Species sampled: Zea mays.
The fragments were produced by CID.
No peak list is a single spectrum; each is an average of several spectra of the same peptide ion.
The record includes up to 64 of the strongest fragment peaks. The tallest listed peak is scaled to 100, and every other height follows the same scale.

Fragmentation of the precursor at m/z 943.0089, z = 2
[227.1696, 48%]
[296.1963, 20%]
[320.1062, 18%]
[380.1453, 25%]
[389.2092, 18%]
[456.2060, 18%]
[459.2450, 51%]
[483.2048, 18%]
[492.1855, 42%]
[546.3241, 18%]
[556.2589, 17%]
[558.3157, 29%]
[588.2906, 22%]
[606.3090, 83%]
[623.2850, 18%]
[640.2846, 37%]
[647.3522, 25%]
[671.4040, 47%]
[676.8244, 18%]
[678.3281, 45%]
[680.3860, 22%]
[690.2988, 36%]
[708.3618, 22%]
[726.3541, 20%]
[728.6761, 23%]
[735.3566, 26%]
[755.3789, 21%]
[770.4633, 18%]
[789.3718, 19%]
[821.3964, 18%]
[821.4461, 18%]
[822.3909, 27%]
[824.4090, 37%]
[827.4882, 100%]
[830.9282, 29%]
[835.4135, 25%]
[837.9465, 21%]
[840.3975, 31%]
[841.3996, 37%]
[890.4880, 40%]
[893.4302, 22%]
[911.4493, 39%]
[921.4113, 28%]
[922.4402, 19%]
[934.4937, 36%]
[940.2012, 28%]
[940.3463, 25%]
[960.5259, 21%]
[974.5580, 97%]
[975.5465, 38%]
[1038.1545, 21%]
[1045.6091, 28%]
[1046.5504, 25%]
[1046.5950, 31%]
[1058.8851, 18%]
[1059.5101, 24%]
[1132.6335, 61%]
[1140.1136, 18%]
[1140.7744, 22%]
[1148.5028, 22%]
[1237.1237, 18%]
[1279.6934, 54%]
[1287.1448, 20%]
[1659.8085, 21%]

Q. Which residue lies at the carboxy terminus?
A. Lysine, written K.

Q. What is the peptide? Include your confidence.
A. LLYDTFSAFGVIVTNPK (very strong)

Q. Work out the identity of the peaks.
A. 227.1696 -> b2, 380.1453 -> internal YDT, 459.2450 -> y4, 558.3157 -> y5, 588.2906 -> b5-H2O, 606.3090 -> b5, 671.4040 -> y6, 735.3566 -> b6-H2O, 770.4633 -> y7, 821.3964 -> y15-NH3++, 822.3909 -> b7-H2O, 827.4882 -> y8, 840.3975 -> b7, 893.4302 -> b8-H2O, 911.4493 -> b8, 934.4937 -> prec-NH3++, 974.5580 -> y9, 975.5465 -> y9 iso1, 1045.6091 -> y10, 1046.5950 -> y10 iso1, 1132.6335 -> y11, 1279.6934 -> y12

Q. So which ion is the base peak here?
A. m/z 827.4882 corresponds to y8, i.e. the last 8 residues (GVIVTNPK), charge 1+.

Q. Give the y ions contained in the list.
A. y4, y5, y6, y7, y8, y9, y10, y11 and y12.

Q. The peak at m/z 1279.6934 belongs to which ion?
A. For m/z 1279.6934, the assignment is y12: the last 12 residues (FSAFGVIVTNPK), charge 1+.